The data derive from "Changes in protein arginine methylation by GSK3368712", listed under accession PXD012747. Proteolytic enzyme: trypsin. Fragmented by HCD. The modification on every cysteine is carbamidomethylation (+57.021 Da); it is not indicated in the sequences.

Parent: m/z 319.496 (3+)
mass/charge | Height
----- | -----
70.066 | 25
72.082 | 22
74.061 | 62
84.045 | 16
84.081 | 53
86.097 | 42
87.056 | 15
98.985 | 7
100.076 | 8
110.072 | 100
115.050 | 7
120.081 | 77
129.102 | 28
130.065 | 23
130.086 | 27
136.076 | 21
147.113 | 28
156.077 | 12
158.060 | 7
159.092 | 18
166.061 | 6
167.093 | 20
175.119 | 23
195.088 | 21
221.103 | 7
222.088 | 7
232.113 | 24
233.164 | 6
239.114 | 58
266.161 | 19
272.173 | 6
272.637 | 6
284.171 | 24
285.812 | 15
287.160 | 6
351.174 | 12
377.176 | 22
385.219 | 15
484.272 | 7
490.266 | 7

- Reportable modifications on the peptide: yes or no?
  No, nothing to report.

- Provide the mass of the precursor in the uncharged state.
  The calculation (m/z − 1.00728) × 3 returns 955.466 Da.

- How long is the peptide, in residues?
  Its length is 7 residues.

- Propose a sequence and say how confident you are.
  THWFTHK - 85%

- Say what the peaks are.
  74.06 → y(1)^2+
84.08 → imm(K-17)
110.07 → imm(H)
120.08 → imm(F)
129.10 → y(1)-18
130.09 → y(1)-17
147.11 → y(1)
159.09 → imm(W)
221.10 → b(2)-18
239.11 → b(2)
266.16 → y(2)-18
284.17 → y(2)
285.81 → y(6)^3+
351.17 → y(5)-17^2+
385.22 → y(3)